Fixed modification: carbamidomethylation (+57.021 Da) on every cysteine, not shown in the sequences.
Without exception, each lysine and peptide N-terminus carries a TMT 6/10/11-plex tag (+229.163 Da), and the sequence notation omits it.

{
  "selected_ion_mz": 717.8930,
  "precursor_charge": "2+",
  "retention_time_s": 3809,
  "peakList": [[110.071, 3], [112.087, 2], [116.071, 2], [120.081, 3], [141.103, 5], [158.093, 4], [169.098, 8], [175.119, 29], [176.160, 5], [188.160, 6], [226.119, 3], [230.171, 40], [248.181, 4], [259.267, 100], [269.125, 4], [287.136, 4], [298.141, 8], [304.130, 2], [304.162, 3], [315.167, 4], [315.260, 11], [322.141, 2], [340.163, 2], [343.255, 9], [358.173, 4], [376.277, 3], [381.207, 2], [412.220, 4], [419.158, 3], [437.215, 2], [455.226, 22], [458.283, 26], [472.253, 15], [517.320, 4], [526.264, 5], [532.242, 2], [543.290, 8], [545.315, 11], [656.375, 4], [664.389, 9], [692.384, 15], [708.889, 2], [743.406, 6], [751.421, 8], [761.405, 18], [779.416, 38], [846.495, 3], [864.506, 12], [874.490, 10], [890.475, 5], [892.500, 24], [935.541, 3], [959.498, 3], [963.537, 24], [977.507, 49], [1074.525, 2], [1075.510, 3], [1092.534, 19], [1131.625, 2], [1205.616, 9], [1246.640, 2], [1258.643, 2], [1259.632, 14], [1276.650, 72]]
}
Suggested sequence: LN[Deamidated]SFSLAPAER (tentative); LN[Deamidated]SFSIAPAER (tentative)
Peak identities (first sequence): 112.087 is immonium R-NH3, 120.081 is immonium F, 141.103 is AP-CO internal, 158.093 is y(1)-NH3, 169.098 is AP internal, 175.119 is y(1), 230.171 is cleaved tag, 287.136 is y(2)-NH3, 298.141 is PAE internal, 304.130 is SFS-H2O internal, 304.162 is y(2), 315.260 is a(1), 322.141 is SFS internal, 343.255 is b(1), 358.173 is y(3)-NH3, 455.226 is y(4)-NH3, 458.283 is b(2), 472.253 is y(4), 517.320 is a(3), 526.264 is y(5)-NH3, 543.290 is y(5), 545.315 is b(3), 656.375 is y(6), 664.389 is a(4), 692.384 is b(4), 708.889 is prec-H2O(2+), 743.406 is y(7), 751.421 is a(5), 761.405 is b(5)-H2O, 779.416 is b(5), 864.506 is a(6), 874.490 is b(6)-H2O, 890.475 is y(8), 892.500 is b(6), 935.541 is a(7), 959.498 is y(9)-H2O, 963.537 is b(7), 977.507 is y(9), 1074.525 is y(10)-H2O, 1075.510 is y(10)-NH3, 1092.534 is y(10), 1131.625 is b(9)

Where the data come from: The biological material was derived from Bacillus subtilis PY79. Recorded for this sample: strain: PY79; material: mature spores; extract: high pH reversed-phase peptide fraction; fraction: 4. The protease used was trypsin. Instrument = Orbitrap Fusion.